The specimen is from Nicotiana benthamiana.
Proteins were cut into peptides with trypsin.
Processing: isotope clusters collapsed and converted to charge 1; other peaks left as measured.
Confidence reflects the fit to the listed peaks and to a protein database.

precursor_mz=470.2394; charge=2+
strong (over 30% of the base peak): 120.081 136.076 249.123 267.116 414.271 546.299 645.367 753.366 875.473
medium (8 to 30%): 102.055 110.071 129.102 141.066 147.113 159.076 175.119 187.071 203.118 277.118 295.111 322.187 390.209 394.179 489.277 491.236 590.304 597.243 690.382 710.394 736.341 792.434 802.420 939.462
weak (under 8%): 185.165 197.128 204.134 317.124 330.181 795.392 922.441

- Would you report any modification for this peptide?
  Yes. Present: oxidation on M1.

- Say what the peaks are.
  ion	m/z
y(1) +R	175.119
y(4) +GAS	390.209
y(5) +V	489.277
y(6) +G	546.299
y(7) +V	645.367
y(8) +F	792.434
b(2) +M[Oxidation]F	295.111
b(3) +V	394.179
b(3)-CH4SO	330.181
a(2)	267.116
internal AS-H2O	141.066
internal AS	159.076
immonium F	120.081

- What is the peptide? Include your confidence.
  {"M[Oxidation]FVGVGASR": "99%"}

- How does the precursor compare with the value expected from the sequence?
  That is an error of -0.1 ppm, since the calculated m/z is 470.2395.

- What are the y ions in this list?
  y1, y4, y5, y6, y7 and y8.

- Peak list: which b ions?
  b2 and b3.

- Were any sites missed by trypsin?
  No missed sites.